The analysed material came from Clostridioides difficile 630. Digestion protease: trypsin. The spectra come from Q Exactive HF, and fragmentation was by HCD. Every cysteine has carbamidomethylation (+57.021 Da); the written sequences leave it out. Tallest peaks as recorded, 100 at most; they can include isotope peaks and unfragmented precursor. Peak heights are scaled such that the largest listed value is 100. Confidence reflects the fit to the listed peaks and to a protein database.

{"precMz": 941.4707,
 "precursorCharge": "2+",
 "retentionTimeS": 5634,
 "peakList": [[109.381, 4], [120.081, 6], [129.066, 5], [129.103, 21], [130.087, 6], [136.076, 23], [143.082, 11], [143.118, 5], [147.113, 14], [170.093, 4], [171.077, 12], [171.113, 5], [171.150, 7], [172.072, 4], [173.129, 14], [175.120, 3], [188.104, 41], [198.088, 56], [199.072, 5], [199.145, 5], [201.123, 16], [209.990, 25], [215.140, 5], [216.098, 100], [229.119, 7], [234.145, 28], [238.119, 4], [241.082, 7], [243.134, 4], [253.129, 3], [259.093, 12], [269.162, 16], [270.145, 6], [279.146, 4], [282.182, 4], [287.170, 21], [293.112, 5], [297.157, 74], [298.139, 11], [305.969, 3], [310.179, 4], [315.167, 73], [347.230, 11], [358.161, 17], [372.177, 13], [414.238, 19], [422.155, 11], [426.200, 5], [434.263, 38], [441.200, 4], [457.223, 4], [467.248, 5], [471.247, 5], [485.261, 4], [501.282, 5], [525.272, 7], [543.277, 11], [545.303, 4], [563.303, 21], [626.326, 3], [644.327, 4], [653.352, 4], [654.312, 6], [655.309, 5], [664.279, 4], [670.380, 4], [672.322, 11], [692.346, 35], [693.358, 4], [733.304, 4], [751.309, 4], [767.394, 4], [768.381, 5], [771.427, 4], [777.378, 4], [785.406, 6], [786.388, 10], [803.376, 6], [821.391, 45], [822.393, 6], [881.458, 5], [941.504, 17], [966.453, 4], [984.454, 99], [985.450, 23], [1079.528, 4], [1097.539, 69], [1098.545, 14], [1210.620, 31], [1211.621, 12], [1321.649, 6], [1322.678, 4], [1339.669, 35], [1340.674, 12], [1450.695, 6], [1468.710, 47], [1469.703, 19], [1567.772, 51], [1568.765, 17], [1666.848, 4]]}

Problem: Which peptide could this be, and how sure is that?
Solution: NTVVEELLYEEESLSK - 99%

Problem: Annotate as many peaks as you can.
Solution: 129.103 -> y1-H2O+, 130.087 -> y1-NH3+, 136.076 -> imm. Y, 147.113 -> y1+, 171.150 -> internal VV-CO, 173.129 -> internal TV-CO, 188.104 -> a2+, 198.088 -> b2-H2O+, 199.072 -> b2-NH3+, 199.145 -> internal VV, 201.123 -> internal TV, 215.140 -> internal EL-CO, 216.098 -> b2+, 229.119 -> internal VE, 234.145 -> y2+, 241.082 -> internal EE-H2O, 243.134 -> internal EL, 259.093 -> internal EE, 287.170 -> a3+, 293.112 -> internal YE, 297.157 -> b3-H2O+, 298.139 -> b3-NH3+, 315.167 -> b3+, 347.230 -> y3+, 358.161 -> internal VEE, 372.177 -> internal EEL, 414.238 -> b4+, 422.155 -> internal YEE, 434.263 -> y4+, 471.247 -> internal VEEL, 485.261 -> internal EELL, 525.272 -> b5-H2O+, 543.277 -> b5+, 563.303 -> y5+, 644.327 -> a6+, 654.312 -> b6-H2O+, 655.309 -> b6-H2O+ isotope, 672.322 -> b6+, 692.346 -> y6+, 767.394 -> b7-H2O+, 768.381 -> b7-NH3+, 785.406 -> b7+, 803.376 -> y7-H2O+, 821.391 -> y7+, 822.393 -> y7+ isotope, 881.458 -> b8-NH3+, 984.454 -> y8+, 985.450 -> y8+ isotope, 1079.528 -> y9-H2O+, 1097.539 -> y9+, 1098.545 -> y9+ isotope, 1210.620 -> y10+, 1211.621 -> y10+ isotope, 1321.649 -> y11-H2O+, 1339.669 -> y11+, 1340.674 -> y11+ isotope, 1450.695 -> y12-H2O+, 1468.710 -> y12+, 1469.703 -> y12+ isotope, 1567.772 -> y13+, 1568.765 -> y13+ isotope, 1666.848 -> y14+